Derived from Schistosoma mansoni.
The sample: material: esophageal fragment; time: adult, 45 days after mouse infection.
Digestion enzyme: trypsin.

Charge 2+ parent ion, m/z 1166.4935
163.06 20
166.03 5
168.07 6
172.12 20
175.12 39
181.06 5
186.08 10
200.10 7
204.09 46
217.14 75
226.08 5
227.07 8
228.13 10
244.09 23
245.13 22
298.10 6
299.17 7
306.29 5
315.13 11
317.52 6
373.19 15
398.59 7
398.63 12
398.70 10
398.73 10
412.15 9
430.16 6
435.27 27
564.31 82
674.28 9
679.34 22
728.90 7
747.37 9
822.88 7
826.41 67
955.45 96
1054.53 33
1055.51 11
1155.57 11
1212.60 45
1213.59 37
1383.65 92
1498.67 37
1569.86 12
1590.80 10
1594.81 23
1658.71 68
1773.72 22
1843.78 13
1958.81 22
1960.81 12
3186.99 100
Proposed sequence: MIQDADC[Carbamidomethyl]DGNGTVEFDEFLR, 0.99
Mods: carbamidomethylation on C7
Molecular formula: C97H146N26O37S2
Calculated mass: 2330.9784 Da
Precursor mass error: -2.5 ppm
Matched intensity: 63%
Cleavages seen: 15 of 19
Source protein: Calmodulin (A0A3Q0KM81)
Position in protein: 53-72
Species: Schistosoma mansoni
Neutral mass: 2330.972 Da
Order not shown by the fragments: M1-I2, D4-A5, G9-N10, F18-L19
Fragment ions: 955.45 -> y7+; 1383.65 -> y12+; 564.31 -> y4+; 217.14 -> a2+; 1658.71 -> y14+; 826.41 -> y6+; 1212.60 -> y10+; 175.12 -> y1+; 1498.67 -> y13+; 1054.53 -> y8+; 435.27 -> y3+; 244.09 -> int(QD); 1773.72 -> y15+; 245.13 -> b2+; 679.34 -> y5+; 373.19 -> b3+; 1155.57 -> y9+; 315.13 -> int(QDA); 674.28 -> b6+; 430.16 -> int(QDAD)